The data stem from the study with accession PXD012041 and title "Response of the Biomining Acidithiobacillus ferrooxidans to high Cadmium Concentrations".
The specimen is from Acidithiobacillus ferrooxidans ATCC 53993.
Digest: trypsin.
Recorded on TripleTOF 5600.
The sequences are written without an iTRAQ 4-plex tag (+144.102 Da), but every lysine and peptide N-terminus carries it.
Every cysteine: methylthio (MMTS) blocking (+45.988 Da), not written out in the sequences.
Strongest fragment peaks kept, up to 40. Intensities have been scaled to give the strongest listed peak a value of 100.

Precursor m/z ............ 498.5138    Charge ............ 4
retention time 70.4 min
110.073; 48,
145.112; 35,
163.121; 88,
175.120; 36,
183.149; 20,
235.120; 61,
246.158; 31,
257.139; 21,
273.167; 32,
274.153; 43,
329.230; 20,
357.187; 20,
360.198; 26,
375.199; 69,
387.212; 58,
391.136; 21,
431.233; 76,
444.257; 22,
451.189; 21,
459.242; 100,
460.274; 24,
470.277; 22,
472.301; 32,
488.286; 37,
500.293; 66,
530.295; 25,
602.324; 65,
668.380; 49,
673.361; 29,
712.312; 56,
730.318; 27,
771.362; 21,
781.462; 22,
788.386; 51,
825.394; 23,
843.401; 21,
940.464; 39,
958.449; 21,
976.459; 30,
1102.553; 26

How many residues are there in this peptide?
17 residues.

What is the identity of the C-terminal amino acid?
The residue is arginine (R).

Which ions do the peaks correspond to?
175.120 y1 +R
246.158 y2 +A
360.198 y3 +N
431.233 y4 +A
530.295 y5 +V
976.459 y9
273.167 b1 +Q
387.212 b2 +N
500.293 b3 +L
668.380 b5 +PA
781.462 b6 +L
257.139 y5-17(2+)
958.449 y9-18
472.301 a3
451.189 int. PHTD
110.073 immonium H

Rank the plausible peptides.
1) QNLPALPHTDETVANAR, probability 99%